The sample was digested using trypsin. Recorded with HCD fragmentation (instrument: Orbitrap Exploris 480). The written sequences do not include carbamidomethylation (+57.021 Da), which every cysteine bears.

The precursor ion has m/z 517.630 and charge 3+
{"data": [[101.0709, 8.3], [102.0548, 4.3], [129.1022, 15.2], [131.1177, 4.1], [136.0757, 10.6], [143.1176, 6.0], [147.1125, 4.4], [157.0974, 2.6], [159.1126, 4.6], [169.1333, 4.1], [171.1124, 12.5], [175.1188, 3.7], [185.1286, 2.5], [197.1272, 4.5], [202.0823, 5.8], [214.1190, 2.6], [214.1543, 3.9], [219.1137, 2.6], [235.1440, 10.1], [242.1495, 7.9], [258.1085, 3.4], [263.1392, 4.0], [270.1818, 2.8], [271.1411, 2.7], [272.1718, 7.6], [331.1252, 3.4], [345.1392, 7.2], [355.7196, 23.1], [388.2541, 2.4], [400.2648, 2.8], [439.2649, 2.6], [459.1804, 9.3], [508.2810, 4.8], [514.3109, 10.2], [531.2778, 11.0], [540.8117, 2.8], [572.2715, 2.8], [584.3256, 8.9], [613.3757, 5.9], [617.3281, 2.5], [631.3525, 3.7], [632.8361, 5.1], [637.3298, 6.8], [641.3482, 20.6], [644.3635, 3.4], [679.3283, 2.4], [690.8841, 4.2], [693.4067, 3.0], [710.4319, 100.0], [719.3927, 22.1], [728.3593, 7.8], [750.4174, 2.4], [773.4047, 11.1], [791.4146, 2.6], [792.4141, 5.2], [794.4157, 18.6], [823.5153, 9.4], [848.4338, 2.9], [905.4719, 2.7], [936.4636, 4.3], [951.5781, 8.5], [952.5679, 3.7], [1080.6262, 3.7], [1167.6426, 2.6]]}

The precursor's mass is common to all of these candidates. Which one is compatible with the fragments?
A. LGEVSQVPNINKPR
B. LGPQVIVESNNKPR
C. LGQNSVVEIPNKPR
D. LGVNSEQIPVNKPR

Candidate D: LGVNSEQIPVNKPR.

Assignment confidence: very likely, 90%
Peak identities: 101.0709 -> imm(Q); 102.0548 -> imm(E); 129.1022 -> int. GV-CO; 143.1176 -> a2; 157.0974 -> int. GV; 169.1333 -> int. PV-CO; 171.1124 -> b2; 175.1188 -> y1; 197.1272 -> int. PV; 202.0823 -> int. NS; 214.1190 -> int. VN; 214.1543 -> int. QI-CO; 242.1495 -> int. QI; 258.1085 -> int. EQ; 270.1818 -> b3; 271.1411 -> int. GVN; 272.1718 -> y2; 331.1252 -> int. NSE; 345.1392 -> int. SEQ; 355.7196 -> y6^2; 400.2648 -> y3; 439.2649 -> int. PVNK; 459.1804 -> int. NSEQ; 514.3109 -> y4; 540.8117 -> y9^2; 584.3256 -> y10^2; 613.3757 -> y5; 631.3525 -> b12-H2O^2; 632.8361 -> y11-NH3^2; 641.3482 -> y11^2; 690.8841 -> y12^2; 693.4067 -> y6-NH3; 710.4319 -> y6; 719.3927 -> y13^2; 728.3593 -> b7; 823.5153 -> y7; 951.5781 -> y8; 1080.6262 -> y9; 1167.6426 -> y10